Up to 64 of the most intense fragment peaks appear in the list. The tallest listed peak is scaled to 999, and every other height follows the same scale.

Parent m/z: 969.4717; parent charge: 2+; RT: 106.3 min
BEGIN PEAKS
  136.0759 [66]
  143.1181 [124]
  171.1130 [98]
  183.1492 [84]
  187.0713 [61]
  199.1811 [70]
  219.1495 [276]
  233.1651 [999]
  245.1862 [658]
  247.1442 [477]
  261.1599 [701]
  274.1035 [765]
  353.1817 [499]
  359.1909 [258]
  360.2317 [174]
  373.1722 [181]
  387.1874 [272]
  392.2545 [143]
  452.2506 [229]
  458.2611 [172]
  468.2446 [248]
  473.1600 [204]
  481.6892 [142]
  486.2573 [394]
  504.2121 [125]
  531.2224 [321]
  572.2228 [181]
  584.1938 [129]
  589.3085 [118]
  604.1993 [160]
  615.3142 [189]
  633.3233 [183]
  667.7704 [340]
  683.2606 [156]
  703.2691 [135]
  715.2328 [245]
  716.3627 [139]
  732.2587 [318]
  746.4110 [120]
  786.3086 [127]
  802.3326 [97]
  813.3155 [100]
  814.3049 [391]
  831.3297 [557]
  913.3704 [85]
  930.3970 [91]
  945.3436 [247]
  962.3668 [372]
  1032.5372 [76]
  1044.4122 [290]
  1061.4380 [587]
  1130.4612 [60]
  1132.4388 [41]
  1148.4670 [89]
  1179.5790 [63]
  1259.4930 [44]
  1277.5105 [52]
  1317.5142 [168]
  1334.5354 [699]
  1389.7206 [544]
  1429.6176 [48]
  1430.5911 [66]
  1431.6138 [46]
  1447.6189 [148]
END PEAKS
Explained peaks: 245.1862 -> y2 | 392.2545 -> y3 | 604.1993 -> b5 | 732.2587 -> b6 | 831.3297 -> b7 | 962.3668 -> b8 | 1061.4380 -> b9 | 1148.4670 -> b10 | 1277.5105 -> b11 | 1334.5354 -> b12 | 1447.6189 -> b13 | 715.2328 -> b6-NH3 | 813.3155 -> b7-H2O | 814.3049 -> b7-NH3 | 945.3436 -> b8-NH3 | 1044.4122 -> b9-NH3 | 1130.4612 -> b10-H2O | 1259.4930 -> b11-H2O | 1317.5142 -> b12-NH3 | 1429.6176 -> b13-H2O | 1430.5911 -> b13-NH3 | 274.1035 -> SEG internal | 373.1722 -> VSEG internal | 387.1874 -> SEGI internal | 473.1600 -> QDDN internal
Possible sequences:
* MQDDNQVMVSEGIVFLI (0.75)
* QMDDNQVMVSEGIVFLI (0.25)
These differ by one swap of neighbours.
Measured neutral mass: 1936.929 Da

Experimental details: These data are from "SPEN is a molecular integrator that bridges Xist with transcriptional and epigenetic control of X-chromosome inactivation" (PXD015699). Taxonomy: Mus musculus. Recorded for this sample: material: nuclear extract; extract: GFP-trap immunoprecipitate. The digest was prepared with trypsin. Spectra were recorded on Q Exactive HF-X using HCD fragmentation.